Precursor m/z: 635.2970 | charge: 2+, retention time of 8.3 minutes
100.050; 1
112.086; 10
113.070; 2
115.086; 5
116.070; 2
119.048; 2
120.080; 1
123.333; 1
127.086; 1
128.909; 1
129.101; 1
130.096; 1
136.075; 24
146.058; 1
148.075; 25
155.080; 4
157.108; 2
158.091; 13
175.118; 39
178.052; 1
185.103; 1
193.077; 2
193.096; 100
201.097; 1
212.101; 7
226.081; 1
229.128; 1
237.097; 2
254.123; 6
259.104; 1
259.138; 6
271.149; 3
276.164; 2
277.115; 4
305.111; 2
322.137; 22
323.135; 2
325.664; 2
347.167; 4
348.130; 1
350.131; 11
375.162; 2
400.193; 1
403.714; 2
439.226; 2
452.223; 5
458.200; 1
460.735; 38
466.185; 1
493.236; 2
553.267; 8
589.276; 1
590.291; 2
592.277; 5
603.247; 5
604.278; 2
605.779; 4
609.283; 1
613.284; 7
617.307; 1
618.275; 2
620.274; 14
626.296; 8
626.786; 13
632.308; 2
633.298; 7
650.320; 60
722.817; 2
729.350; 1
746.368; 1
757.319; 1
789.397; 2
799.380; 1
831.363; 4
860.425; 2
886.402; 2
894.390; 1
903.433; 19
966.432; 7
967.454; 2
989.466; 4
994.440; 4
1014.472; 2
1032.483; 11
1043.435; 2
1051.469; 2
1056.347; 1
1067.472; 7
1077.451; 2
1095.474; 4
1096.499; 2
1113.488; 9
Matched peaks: 112.086 is imm(R-NH3) | 127.086 is int PG-CO | 136.075 is imm(Y) | 155.080 is int PG | 157.108 is y1-H2O | 158.091 is y1-NH3 | 175.118 is y1 | 193.096 is a1 | 212.101 is int PGG | 259.138 is y2-NH3 | 271.149 is int NR | 276.164 is y2 | 322.137 is a2 | 325.664 is y6++ | 350.131 is b2 | 375.162 is int PGGY | 400.193 is int ENR | 403.714 is y7++ | 439.226 is y3 | 452.223 is y8-NH3++ | 460.735 is y8++ | 553.267 is y5 | 592.277 is a4 | 603.247 is b4-NH3 | 620.274 is b4 | 626.296 is p-H2O++ | 626.786 is p-NH3++ | 632.308 is y6-H2O | 633.298 is y6-NH3 | 650.320 is y6 | 757.319 is b6-NH3 | 789.397 is y7-NH3 | 831.363 is b7 | 903.433 is y8-NH3 | 966.432 is a8 | 994.440 is b8 | 1032.483 is y9-NH3 | 1095.474 is b9
Candidate: [Carbamidomethyl]-YENRPGGYTR
P(correct): 0.75

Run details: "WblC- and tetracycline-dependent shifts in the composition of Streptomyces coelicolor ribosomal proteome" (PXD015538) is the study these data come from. Origin (species): Streptomyces coelicolor A3(2). Recorded for this sample: strain: A3(2); material: 70S ribosome fraction; genotype: wblC deletion mutant; treatment: tetracycline; dose: 0.25 µg/ml; time: 2 h. enzyme=trypsin. MS2 spectra: HCD, acquired on Q Exactive.